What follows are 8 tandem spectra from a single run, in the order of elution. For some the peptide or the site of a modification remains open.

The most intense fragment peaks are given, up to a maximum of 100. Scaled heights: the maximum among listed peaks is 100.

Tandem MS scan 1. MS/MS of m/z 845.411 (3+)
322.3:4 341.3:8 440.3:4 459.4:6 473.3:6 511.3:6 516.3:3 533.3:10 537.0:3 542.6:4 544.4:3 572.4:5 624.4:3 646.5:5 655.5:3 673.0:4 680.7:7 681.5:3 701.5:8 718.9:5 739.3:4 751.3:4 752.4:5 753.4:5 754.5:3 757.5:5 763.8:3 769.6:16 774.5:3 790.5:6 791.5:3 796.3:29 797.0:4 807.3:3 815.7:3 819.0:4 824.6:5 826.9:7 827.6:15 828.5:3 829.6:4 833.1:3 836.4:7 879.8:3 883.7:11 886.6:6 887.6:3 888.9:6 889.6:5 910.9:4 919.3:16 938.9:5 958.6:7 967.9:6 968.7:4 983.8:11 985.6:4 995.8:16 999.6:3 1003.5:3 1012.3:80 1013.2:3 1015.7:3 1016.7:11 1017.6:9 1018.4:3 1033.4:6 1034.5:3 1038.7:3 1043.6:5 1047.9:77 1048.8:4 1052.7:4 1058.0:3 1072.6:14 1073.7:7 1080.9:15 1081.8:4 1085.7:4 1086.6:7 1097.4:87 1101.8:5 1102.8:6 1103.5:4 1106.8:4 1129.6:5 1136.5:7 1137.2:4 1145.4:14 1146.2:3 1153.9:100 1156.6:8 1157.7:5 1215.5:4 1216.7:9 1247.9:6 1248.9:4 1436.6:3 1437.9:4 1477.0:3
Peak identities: 322.3 -> y2 | 572.4 -> y4 | 701.5 -> y5 | 958.6 -> y7 | 995.8 -> y16^2 | 1080.9 -> y18^2 | 1145.4 -> y19^2 | 757.5 -> b7 | 886.6 -> b8 | 1033.4 -> b9 | 887.6 -> b8 M+1 | 1034.5 -> b9 M+1
Proposed sequence: FPEGINVEFVETVN(deam)EQELHFR
P(correct): 70%
Next best: FPEGIN(deam)VEFVETVNEQELHFR [5%]
These differ only in where the modification sits.

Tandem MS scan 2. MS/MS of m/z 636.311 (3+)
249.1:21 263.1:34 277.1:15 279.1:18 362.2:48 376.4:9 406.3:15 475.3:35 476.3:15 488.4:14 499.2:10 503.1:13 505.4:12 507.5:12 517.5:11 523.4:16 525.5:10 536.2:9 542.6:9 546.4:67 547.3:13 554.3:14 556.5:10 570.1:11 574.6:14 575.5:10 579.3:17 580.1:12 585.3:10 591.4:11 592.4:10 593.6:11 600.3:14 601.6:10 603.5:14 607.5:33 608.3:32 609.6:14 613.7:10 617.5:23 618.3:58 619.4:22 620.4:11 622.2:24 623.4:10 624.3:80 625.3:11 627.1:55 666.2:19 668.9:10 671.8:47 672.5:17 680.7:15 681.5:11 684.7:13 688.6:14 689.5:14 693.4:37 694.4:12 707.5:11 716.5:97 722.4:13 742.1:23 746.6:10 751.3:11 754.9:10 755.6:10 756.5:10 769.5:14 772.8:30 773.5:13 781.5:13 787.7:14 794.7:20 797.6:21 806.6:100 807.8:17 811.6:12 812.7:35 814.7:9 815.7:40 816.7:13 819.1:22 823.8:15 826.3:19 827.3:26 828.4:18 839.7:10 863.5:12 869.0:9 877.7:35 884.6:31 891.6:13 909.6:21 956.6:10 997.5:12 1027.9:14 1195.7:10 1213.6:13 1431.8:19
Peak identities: 362.2 -> y3 | 475.3 -> y4 | 546.4 -> y5 | 693.4 -> y6 | 909.6 -> y8 | 815.7 -> y14^2 | 277.1 -> b2 | 406.3 -> b3 | 622.2 -> b5 | 769.5 -> b6 | 997.5 -> b8 | 499.2 -> b8^2 | 1213.6 -> b10 | 607.5 -> b10^2 | 716.5 -> b12^2 | 671.8 -> b11-H2O^2 | 707.5 -> b12-H2O^2 | 547.3 -> y5 M+1 | 623.4 -> b5 M+1 | 694.4 -> y6 M+1
Proposed sequence: YLETDFDLDTFALSQK picked at isotope +1
P(correct): 99%
Next best: none in contention
Calculated mass: 1904.9044 Da
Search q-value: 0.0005
From protein: Uncharacterized membrane protein YvbJ (yvbJ, O32247)

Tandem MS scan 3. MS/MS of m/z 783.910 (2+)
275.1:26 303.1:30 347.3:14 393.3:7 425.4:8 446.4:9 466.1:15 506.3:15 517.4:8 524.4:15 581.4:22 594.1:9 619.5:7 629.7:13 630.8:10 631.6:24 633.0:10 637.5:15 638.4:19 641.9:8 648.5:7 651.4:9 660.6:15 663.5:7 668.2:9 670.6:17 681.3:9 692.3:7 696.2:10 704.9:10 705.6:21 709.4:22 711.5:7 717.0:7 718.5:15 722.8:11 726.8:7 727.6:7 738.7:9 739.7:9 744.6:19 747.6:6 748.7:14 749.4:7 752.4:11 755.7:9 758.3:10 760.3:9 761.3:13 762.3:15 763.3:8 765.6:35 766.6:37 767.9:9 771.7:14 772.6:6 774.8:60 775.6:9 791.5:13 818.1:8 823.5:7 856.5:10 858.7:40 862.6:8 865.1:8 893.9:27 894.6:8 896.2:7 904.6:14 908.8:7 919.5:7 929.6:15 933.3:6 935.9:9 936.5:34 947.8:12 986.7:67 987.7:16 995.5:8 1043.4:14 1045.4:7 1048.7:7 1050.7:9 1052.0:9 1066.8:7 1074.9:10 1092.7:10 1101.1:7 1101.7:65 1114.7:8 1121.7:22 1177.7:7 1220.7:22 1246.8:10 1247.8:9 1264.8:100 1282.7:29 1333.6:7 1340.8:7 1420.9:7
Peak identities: 347.3 -> y3 | 446.4 -> y4 | 517.4 -> y5 | 631.6 -> y6 | 744.6 -> y7 | 858.7 -> y8 | 929.6 -> y9 | 986.7 -> y10 | 1101.7 -> y11 | 1264.8 -> y12 | 633.0 -> y12^2 | 581.4 -> b4 | 638.4 -> b5 | 709.4 -> b6 | 823.5 -> b7 | 936.5 -> b8 | 1050.7 -> b9 | 1121.7 -> b10 | 1220.7 -> b11 | 1420.9 -> b13 | 1246.8 -> y12-H2O | 919.5 -> b8-NH3 | 774.8 -> parent-H2O^2 | 987.7 -> y10 M+1 | 1247.8 -> y12-H2O M+1
Proposed sequence: (+26)-LYYDGANLNAVLSK
P(correct): 85%
Next best: none in contention
Calculated mass: 1565.8090 Da
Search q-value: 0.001
From protein: Probable glycine dehydrogenase (decarboxylating) subunit 2 (gcvPB, P54377)

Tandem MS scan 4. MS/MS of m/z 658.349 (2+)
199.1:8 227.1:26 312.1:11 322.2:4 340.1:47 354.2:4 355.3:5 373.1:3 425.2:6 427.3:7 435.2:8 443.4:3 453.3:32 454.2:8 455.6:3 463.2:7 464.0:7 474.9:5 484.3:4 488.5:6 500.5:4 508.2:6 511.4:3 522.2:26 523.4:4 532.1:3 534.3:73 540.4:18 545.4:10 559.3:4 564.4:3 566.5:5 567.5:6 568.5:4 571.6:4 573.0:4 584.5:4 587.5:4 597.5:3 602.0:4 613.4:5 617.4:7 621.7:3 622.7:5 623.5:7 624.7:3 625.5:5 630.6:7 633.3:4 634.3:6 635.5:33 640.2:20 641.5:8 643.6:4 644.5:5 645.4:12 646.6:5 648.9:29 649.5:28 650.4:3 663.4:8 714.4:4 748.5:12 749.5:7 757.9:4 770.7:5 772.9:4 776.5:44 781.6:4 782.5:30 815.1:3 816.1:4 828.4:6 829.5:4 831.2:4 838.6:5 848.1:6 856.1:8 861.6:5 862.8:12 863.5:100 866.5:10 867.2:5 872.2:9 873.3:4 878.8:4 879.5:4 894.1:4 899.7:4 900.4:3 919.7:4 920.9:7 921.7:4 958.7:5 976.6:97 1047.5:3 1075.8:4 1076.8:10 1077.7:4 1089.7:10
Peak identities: 534.3 -> y4 | 663.4 -> y5 | 776.5 -> y6 | 863.5 -> y7 | 976.6 -> y8 | 1089.7 -> y9 | 545.4 -> y9^2 | 227.1 -> b2 | 340.1 -> b3 | 453.3 -> b4 | 540.4 -> b5 | 782.5 -> b7 | 879.5 -> b8 | 645.4 -> y5-H2O | 322.2 -> b3-H2O | 635.5 -> b6-H2O | 861.6 -> b8-H2O | 199.1 -> a2 | 312.1 -> a3 | 649.5 -> parent-H2O^2 | 454.2 -> b4 M+1
Proposed sequence: (+26)-EAILSIEPFDR
P(correct): 85%
Next best: none in contention
Calculated mass: 1314.6820 Da
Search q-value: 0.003
From protein: Isochorismate synthase DhbC (dhbC, P45744)

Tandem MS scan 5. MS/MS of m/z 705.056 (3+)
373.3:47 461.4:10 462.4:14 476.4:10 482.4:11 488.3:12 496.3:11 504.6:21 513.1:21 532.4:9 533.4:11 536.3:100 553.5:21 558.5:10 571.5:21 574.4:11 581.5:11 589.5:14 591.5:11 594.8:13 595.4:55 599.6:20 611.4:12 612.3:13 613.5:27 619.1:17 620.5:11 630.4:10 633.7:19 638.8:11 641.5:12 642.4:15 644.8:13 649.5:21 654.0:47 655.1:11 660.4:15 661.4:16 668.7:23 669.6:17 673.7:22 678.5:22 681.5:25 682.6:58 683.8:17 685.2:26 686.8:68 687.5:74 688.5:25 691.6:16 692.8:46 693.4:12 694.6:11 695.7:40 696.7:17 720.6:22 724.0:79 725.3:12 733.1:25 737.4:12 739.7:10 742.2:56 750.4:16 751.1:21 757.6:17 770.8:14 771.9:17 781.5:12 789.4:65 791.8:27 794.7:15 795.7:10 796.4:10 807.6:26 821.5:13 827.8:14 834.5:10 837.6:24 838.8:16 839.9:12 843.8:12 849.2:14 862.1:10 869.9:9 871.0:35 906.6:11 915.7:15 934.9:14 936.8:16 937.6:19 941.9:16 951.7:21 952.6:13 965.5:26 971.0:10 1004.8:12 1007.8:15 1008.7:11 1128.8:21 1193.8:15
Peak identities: 373.3 -> y3 | 536.3 -> y4 | 649.5 -> y5 | 720.6 -> y6 | 553.5 -> y10^2 | 751.1 -> y14^2 | 915.7 -> y17^2 | 613.5 -> b5 | 951.7 -> b8 | 533.4 -> b10^2 | 1193.8 -> b11 | 654.0 -> b12^2 | 733.1 -> b14^2 | 789.4 -> b15^2 | 871.0 -> b16^2 | 595.4 -> b5-H2O | 724.0 -> b14-H2O^2 | 807.6 -> y7 or y15^2 | 952.6 -> b8 M+1
Proposed sequence: (cam)-IIESLPQLGGQLSALYPEK
P(correct): 65%
Next best: none in contention

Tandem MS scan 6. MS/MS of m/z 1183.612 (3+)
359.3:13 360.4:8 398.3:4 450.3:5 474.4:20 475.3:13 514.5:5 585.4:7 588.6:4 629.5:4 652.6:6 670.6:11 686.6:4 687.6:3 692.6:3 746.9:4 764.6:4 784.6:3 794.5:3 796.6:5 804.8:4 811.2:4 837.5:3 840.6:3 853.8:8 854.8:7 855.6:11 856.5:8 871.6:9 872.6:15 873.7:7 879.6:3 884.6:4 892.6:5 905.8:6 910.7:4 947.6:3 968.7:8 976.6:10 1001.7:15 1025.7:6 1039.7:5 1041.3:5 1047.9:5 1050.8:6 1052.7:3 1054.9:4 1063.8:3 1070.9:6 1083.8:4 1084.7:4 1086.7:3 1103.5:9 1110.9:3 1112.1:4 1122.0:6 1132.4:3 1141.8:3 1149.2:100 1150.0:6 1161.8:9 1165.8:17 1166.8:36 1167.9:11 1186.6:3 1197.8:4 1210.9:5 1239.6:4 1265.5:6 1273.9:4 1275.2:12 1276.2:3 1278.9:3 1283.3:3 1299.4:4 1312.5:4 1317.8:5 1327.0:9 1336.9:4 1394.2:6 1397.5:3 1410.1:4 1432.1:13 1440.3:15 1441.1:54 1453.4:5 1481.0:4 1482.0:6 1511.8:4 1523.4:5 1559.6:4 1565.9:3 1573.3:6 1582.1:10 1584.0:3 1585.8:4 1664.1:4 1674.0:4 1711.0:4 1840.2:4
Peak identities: 588.6 -> y6 | 905.8 -> y9 | 976.6 -> y10 | 1047.9 -> y11 | 1161.8 -> y12 | 1582.1 -> y16 | 855.6 -> y18^2 | 1063.8 -> y22^2 | 1440.3 -> y29^2 | 670.6 -> b6 | 1001.7 -> b9 | 1197.8 -> b11 | 1327.0 -> b12 | 1840.2 -> b17 | 1432.1 -> b28^2 | 652.6 -> b6-H2O
Proposed sequence: SKEVLIPSFPVEPVDTTGAGDTFNAAFAVALAEGK
P(correct): 90%
Next best: none in contention
Calculated mass: 3547.8086 Da
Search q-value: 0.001
From protein: Ribokinase (rbsK, P36945)

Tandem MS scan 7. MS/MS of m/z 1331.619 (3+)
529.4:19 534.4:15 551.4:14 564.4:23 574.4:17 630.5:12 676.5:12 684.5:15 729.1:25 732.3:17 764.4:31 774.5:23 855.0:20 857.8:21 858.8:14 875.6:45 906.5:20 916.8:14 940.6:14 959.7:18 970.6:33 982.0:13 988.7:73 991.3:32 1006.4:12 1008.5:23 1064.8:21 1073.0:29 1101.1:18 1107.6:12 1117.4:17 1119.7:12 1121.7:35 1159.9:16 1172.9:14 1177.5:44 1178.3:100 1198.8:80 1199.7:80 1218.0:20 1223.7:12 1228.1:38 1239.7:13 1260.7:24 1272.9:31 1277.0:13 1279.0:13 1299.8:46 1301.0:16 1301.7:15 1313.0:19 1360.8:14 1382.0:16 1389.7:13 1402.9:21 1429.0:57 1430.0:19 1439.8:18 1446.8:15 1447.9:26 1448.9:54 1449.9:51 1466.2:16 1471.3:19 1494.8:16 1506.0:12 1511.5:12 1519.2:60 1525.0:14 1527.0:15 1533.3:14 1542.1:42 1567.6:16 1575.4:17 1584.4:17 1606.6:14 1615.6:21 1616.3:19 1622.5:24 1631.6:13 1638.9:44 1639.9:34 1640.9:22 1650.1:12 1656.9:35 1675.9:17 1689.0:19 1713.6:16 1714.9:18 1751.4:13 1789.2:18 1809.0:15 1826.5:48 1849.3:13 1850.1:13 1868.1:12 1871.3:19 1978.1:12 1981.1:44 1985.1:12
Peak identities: 564.4 -> y4 | 764.4 -> y6 | 1008.5 -> y8 | 1107.6 -> y9 | 1448.9 -> y12 | 991.3 -> y17^2 | 1073.0 -> y18^2 | 1178.3 -> y20^2 | 1575.4 -> y28^2 | 1218.0 -> y32^3 | 1402.9 -> b13 | 1638.9 -> b15 | 1615.6 -> b29^2 | 551.4 -> b5-H2O | 940.6 -> b8-NH3 | 1119.7 -> b20-H2O^2 | 1449.9 -> y12 M+1 | 1639.9 -> b15 M+1
Proposed sequence: DINPEFQIGAMVSHVPIYPFSSN(deam)PEDVMLAEEEMR
P(correct): 30%
Next best: DIN(deam)PEFQIGAMVSHVPIYPFSSNPEDVMLAEEEMR [15%]; DINPEFQ(deam)IGAMVSHVPIYPFSSNPEDVMLAEEEMR [5%]
These differ only in where the modification sits.

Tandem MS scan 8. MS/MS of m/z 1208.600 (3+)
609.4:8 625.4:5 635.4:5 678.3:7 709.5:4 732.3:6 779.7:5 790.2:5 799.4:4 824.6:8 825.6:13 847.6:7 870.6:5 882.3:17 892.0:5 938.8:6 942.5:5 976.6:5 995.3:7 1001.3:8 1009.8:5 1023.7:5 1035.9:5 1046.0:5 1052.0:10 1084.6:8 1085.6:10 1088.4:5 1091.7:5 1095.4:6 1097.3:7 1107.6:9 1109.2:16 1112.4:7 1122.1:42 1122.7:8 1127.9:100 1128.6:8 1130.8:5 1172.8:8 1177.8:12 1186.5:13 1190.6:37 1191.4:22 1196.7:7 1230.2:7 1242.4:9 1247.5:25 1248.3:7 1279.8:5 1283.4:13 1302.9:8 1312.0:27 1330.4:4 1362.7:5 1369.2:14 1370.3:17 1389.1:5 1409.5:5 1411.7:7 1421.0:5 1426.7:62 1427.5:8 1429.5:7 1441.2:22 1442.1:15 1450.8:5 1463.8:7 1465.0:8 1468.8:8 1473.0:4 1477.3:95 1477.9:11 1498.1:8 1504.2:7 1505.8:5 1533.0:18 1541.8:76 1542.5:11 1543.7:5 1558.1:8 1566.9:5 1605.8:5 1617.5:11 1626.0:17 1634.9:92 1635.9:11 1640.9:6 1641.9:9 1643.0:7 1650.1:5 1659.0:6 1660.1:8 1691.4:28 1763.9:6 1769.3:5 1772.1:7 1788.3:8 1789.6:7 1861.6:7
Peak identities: 709.5 -> y5 | 1279.8 -> y10 | 1463.8 -> y12 | 825.6 -> y14^2 | 882.3 -> y15^2 | 1052.0 -> y18^2 | 1109.2 -> y19^2 | 1190.6 -> y20^2 | 1247.5 -> y21^2 | 1312.0 -> y22^2 | 1369.2 -> y23^2 | 1426.7 -> y24^2 | 1477.3 -> y25^2 | 1541.8 -> y26^2 | 1634.9 -> y28^2 | 1691.4 -> y29^2 | 1127.9 -> y29^3 | 1302.9 -> y22-H2O^2 | 1533.0 -> y26-H2O^2 | 1626.0 -> y28-H2O^2 | 1122.1 -> y29-H2O^3
Proposed sequence: IELGEETN(deam)DELYDLLLLADPSKDIVDEYLER
P(correct): 70%
Next best: none in contention

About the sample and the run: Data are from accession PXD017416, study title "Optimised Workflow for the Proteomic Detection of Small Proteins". Sample species: Bacillus subtilis subsp. subtilis str. 168. The sample: strain: 168 trp+; material: cells; extract: trypsin digest; method: LTQ Orbitrap Elite, CID. Protease used: trypsin. Fragmentation = CID. The fragment scans are low resolution (about ±0.5 m/z).